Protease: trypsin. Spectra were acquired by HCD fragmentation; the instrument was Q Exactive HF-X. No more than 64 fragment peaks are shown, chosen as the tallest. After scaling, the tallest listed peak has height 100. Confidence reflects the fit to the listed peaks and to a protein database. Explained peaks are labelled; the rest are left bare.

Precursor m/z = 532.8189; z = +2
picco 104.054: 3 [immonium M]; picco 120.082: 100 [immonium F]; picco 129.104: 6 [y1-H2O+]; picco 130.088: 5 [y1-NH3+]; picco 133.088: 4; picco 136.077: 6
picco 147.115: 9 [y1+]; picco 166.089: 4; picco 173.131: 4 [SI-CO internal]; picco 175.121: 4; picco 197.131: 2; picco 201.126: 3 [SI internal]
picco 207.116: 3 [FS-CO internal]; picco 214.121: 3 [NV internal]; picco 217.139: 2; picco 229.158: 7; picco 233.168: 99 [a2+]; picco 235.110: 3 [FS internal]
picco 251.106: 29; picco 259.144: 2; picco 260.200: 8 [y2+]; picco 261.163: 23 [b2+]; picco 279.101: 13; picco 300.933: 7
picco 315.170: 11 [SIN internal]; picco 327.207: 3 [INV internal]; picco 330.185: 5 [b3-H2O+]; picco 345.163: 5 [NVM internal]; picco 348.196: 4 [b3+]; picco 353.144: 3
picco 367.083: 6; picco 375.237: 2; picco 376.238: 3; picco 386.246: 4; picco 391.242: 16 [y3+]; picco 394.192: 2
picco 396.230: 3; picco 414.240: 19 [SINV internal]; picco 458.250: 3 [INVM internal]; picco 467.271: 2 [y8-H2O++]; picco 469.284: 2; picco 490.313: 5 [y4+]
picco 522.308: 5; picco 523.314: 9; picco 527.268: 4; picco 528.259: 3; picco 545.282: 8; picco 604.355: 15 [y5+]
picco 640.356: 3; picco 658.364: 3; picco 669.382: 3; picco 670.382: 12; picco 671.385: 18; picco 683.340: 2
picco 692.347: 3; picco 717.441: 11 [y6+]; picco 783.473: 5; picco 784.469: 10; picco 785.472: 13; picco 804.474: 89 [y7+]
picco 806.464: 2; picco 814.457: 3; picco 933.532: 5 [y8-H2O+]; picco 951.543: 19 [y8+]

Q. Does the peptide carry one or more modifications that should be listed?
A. Negative.

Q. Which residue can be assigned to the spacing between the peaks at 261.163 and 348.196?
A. That is a gap of 87.033, so it matches serine (S) (residue mass 87.032).

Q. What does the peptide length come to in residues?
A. The peptide is 9 residues long.

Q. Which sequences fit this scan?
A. LFSINVMLK
Posterior probability: 99%